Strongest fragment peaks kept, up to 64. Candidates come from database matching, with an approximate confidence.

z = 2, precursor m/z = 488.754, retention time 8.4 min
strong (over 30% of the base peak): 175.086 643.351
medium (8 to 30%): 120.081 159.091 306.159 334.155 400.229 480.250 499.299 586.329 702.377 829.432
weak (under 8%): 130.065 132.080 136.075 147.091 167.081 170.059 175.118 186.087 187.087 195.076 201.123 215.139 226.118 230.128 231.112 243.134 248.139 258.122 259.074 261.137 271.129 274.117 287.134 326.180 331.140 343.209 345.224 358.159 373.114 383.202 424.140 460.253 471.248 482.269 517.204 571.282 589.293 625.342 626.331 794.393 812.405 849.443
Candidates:
1) FWGSVGPAR: confident
Mods: none | Bonds covered: 7 of 8 | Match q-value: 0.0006 | Stretches of unproven order: P7-A8
Matched peaks: 175.118: y1+ | 343.209: y3+ | 400.229: y4+ | 499.299: y5+ | 586.329: y6+ | 643.351: y7+ | 829.432: y8+ | 334.155: b2+ | 326.180: y3-NH3+ | 383.202: y4-NH3+ | 482.269: y5-NH3+ | 625.342: y7-H2O+ | 626.331: y7-NH3+ | 812.405: y8-NH3+ | 306.159: a2+ | 226.118: int(GPA) | 331.140: int(WGS) | 120.081: imm F | 159.091: imm W

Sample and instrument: The enzyme used for digestion was trypsin. Recorded on Orbitrap Fusion Lumos.